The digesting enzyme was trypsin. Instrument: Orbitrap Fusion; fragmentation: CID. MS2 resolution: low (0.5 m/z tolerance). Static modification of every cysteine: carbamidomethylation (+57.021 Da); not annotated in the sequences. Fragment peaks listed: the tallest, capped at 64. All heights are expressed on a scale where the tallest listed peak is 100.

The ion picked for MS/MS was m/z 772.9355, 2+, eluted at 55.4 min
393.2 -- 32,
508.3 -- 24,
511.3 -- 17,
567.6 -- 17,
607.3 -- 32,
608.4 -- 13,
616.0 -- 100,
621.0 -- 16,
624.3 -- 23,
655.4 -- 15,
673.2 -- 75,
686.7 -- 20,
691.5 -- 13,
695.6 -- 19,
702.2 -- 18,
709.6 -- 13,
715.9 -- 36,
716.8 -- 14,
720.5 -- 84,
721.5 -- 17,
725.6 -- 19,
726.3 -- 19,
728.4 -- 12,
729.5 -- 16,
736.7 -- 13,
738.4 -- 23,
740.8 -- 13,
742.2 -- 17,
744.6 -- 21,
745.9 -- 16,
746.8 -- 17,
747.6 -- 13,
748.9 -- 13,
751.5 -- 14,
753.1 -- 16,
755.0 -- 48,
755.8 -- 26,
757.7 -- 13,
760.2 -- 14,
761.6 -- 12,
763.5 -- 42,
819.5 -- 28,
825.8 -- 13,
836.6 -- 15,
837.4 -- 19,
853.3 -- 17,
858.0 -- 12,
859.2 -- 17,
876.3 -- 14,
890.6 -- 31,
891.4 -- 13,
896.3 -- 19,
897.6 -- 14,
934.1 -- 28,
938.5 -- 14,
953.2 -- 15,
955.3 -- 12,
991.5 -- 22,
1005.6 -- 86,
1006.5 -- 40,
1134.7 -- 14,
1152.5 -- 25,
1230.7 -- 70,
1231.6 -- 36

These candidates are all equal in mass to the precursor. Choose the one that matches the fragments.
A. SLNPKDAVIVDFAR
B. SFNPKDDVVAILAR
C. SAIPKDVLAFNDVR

A fits best.

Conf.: very strong, 99%
Identified fragments: y11(2+) at 616.0; y9 at 1005.6; y6 at 720.5; y12(2+) at 673.2; y11 at 1230.7; y9+i at 1006.5; y11+i at 1231.6; y5 at 607.3; y3 at 393.2; y8 at 890.6; y7 at 819.5; y4 at 508.3; b7 at 726.3; y6+i at 721.5; y10(2+) at 567.6; y13(2+) at 729.5; b6 at 655.4; b9 at 938.5; y5+i at 608.4